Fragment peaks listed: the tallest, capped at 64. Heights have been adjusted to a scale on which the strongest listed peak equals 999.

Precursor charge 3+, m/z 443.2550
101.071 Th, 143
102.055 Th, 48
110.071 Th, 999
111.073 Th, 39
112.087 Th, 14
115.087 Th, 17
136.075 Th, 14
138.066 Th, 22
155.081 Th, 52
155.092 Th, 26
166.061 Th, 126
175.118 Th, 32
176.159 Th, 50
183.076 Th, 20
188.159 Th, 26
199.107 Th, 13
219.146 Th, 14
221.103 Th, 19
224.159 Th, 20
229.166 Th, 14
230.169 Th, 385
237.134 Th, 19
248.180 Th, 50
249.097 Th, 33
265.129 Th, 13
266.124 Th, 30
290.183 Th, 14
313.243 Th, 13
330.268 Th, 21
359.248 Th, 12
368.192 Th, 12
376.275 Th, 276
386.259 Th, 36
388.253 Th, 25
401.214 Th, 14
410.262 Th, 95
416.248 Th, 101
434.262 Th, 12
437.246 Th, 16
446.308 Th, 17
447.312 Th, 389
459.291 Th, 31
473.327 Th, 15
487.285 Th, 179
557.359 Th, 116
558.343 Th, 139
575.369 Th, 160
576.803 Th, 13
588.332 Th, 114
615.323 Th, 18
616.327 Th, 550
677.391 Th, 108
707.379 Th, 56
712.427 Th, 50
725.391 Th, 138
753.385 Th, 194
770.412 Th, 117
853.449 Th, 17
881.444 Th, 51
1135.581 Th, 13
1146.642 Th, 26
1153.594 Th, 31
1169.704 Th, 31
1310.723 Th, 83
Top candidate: [TMT6plex]-WAEHQAK[TMT6plex] (confidence 99%)
Modifications: a TMT 6/10/11-plex tag on the N-terminus and a TMT 6/10/11-plex tag on K7 | Molecular formula: C55[13C]8H96N14[15N]2O15 | Error: -1.4 ppm | Explained intensity: 76% | Backbone bonds with an ion: 6 of 6 | Neutral mass: 1326.743 Da
Fragment ions: y1+ (376.275); y2+ (447.312); y2++ (224.159); y3+ (575.369); y4+ (712.427); b1+ (416.248); b2+ (487.285); b3+ (616.327); b4+ (753.385); b5+ (881.444); y1-NH3+ (359.248); y3-H2O+ (557.359); y3-NH3+ (558.343); b4-H2O++ (368.192); a1+ (388.253); a2+ (459.291); a3+ (588.332); a4+ (725.391); a5+ (853.449); precursor-H2O+++ (437.246); int HQ (266.124); Q immonium (101.071); E immonium (102.055); H immonium (110.071); intact tag (230.169); H immonium 13C (111.073)

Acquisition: Species of origin: Nematostella vectensis. Recorded for this sample: material: decellularized mesoglea (extracellular matrix). Digestion protease: trypsin. Data were collected on Q Exactive.